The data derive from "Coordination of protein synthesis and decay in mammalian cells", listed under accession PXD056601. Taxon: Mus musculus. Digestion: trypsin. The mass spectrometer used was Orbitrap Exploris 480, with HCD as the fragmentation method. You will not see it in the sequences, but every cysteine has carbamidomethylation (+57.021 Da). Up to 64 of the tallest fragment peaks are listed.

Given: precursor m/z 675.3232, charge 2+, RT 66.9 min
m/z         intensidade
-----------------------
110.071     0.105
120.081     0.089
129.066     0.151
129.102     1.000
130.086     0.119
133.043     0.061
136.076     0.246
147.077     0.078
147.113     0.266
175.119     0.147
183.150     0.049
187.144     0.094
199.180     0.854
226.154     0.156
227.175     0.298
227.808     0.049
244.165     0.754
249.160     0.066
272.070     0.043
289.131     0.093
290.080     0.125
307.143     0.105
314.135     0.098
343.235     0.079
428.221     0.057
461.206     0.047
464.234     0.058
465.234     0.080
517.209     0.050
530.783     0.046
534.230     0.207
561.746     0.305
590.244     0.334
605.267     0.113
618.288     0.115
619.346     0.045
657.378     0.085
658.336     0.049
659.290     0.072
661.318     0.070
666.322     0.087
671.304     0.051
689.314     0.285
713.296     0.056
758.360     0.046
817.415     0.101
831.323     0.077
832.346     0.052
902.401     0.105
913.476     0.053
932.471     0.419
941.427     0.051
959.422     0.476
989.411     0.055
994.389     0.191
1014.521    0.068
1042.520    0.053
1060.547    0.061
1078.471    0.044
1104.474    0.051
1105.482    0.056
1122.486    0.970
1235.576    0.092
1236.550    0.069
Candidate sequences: {"ECKPTDFEVPK": "secure"}
Modifications: only the fixed ones | Formula: C59H92N14O20S | Calculated mass: 1348.6333 Da | Precursor mass error: -1.1 ppm | Backbone bonds with an ion: 6 of 10 | From protein: Nucleolar protein 9 (Nop9, Q8BMC4) | Position in protein: 241-251 | Residues whose order the peaks leave open: E1-C2, P4-D6, F7-E8
Annotation:
mz,ion
120.08,imm. F
129.10,y(1)-H2O
130.09,y(1)-NH3
133.04,imm. C(cam)
147.11,y(1)
226.15,y(2)-H2O
244.17,y(2)
272.07,b(2)-H2O
290.08,b(2)
314.14,internal PTD
343.24,y(3)
461.21,internal PTDF
530.78,y(9)++
590.24,internal PTDFE
619.35,y(5)
666.32,precursor-H2O++
689.31,internal PTDFEV
713.30,b(6)-H2O
817.42,y(7)-H2O
932.47,y(8)
989.41,b(8)-H2O